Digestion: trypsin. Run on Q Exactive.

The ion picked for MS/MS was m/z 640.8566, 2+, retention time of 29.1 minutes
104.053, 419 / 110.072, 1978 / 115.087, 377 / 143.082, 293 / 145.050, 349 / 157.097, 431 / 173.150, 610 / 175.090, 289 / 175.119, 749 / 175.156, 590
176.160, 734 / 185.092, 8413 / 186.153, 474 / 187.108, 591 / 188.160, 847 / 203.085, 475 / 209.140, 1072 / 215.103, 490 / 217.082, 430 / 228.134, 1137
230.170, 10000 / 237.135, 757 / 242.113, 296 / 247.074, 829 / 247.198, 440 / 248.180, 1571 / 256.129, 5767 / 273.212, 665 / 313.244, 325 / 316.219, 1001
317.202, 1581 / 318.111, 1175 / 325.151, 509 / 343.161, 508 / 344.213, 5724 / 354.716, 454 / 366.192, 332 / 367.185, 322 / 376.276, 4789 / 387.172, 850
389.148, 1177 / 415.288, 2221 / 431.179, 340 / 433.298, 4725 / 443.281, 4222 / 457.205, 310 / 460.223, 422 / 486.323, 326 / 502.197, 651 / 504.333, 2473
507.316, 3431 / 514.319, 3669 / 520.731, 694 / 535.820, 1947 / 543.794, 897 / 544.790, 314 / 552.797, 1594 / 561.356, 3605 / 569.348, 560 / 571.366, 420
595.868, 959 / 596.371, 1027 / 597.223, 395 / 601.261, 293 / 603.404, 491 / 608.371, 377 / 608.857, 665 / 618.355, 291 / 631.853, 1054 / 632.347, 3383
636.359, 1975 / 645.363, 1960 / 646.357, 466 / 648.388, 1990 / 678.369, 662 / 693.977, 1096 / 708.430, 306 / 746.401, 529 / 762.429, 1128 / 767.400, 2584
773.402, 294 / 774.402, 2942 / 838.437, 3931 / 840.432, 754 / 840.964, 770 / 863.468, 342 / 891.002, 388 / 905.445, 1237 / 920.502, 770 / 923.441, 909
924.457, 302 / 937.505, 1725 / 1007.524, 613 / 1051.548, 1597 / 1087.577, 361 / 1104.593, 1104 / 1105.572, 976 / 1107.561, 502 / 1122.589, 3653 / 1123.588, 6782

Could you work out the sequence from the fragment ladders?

The neutral mass of the precursor (m/z 640.8566, 2+) is 1279.699 Da.

The y series goes from the C-terminus, and its starting value is water plus a proton (19.018):
y1 376.276: +357.258 = K(+229.16)
y2 507.316: +131.040 = M
y3 636.359: +129.043 = E
y4 767.400: +131.041 = M
y5 838.437: +71.037 = A
y6 937.505: +99.068 = V
Remaining mass between the last y ion and MH+: 343.20 = N with the terminal +229.16

Take a proton (1.007) as the start and read the b series from the N-terminus:
b1 344.213: +343.206 = N with the terminal +229.16
b2 443.281: +99.068 = V
b3 514.319: +71.038 = A
b4 645.363: +131.044 = M
b5 774.402: +129.039 = E
b6 905.445: +131.043 = M
(MH+ - H2O) less the final b ion: 357.25 = K(+229.16)

The peptide comes out as (tmt)-NVAMEMK(tmt), calculated mass 1279.703 Da.

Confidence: confident, 99%
Explained peaks: {"imm(M)": 104.05, "tag ion": 230.17, "a(1)": 316.22, "b(1)": 344.21, "y(1)": 376.28, "a(2)": 415.29, "b(2)": 443.28, "a(3)": 486.32, "y(2)": 507.32, "b(3)": 514.32, "precursor-H2O++": 631.85, "precursor-NH3++": 632.35, "y(3)": 636.36, "b(4)": 645.36, "y(4)": 767.40, "b(5)": 774.40, "y(5)": 838.44, "b(6)": 905.45, "y(6)": 937.51}